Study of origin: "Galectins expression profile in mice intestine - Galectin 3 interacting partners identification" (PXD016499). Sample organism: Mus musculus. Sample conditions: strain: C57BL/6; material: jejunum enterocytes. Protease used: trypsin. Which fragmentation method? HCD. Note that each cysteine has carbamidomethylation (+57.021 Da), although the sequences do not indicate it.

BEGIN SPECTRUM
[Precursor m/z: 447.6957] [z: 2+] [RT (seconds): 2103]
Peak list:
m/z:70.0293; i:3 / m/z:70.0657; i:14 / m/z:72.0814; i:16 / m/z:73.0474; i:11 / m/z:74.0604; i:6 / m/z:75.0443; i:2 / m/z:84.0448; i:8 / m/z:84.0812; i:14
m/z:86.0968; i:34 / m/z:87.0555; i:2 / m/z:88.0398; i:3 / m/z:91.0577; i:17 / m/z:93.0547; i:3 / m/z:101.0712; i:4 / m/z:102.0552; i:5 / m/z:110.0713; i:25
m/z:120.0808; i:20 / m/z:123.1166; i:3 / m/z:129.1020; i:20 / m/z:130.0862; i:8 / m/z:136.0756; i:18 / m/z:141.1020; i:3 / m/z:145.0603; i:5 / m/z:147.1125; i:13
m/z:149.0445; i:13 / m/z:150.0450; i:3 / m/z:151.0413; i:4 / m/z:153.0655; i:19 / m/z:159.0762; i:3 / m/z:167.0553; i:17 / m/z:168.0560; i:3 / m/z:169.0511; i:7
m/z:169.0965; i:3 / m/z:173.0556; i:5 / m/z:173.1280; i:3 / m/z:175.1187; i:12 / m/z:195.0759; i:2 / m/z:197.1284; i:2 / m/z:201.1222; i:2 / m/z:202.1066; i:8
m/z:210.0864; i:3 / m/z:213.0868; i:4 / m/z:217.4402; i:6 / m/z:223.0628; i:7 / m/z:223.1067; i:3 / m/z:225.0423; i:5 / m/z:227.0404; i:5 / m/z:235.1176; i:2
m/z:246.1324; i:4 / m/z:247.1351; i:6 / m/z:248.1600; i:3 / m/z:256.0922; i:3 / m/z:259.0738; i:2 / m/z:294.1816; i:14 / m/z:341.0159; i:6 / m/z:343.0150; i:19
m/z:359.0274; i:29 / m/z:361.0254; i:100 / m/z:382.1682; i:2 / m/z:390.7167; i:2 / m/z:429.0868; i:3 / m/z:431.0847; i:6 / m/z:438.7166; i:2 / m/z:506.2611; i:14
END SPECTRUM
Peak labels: 147.1125 y1; 294.1816 y2; 506.2611 y4; 173.0556 b2; 129.1020 y1-H2O; 130.0862 y1-NH3; 256.0922 b3-H2O; 88.0398 a1; 145.0603 a2; 70.0657 imm. P; 74.0604 imm. T; 84.0812 imm. K-NH3; 120.0808 imm. F
Rank 1: N[+0.9840]GTDPDFK (65%); alternatively something unlisted (35%)